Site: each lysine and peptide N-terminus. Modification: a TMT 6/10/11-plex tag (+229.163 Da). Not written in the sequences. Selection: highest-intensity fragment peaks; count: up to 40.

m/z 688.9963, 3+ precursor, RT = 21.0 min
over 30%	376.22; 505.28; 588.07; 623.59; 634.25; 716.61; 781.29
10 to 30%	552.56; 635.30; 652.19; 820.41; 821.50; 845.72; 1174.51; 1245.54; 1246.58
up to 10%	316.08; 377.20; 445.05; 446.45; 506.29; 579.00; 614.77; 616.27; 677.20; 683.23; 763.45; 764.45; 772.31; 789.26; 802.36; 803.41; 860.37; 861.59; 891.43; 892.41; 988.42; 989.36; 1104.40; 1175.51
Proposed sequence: WDEEAQDAAGEEEK (99%)
PTMs: only the fixed ones; Formula: C82[13C]8H135N19[15N]2O34; Theoretical neutral mass: 2063.9689 Da; Intensity explained: 91%; Cleavages seen: 10 of 13; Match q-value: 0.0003; Order not shown by the fragments: W1-E4
Fragment assignments: {"376.22": "y1", "377.20": "y1 iso1", "446.45": "y6++", "505.28": "y2", "506.29": "y2 iso1", "552.56": "b7++", "588.07": "b8++", "616.27": "y3-H2O", "623.59": "b9++", "634.25": "y3", "635.30": "y3 iso1", "652.19": "b10++", "683.23": "parent-H2O+++", "716.61": "b11++", "763.45": "y4", "764.45": "y4 iso1", "781.29": "b12++", "789.26": "b4", "802.36": "y5-H2O", "820.41": "y5", "821.50": "y5 iso1", "845.72": "b13++", "860.37": "b5", "891.43": "y6", "892.41": "y6 iso1", "988.42": "b6", "1174.51": "b8", "1175.51": "b8 iso1", "1245.54": "b9"}

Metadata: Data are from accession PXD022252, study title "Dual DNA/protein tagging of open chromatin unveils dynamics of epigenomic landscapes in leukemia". The biological material was derived from Homo sapiens. Sample conditions: material: nuclear lysate; extract: streptavidin enrichment of biotin-tagged chromatin proteins. Protein digestion was performed with trypsin. The fragmentation method was CID, and the measurements were made on LTQ Orbitrap. Fragment tolerance: 0.5 m/z.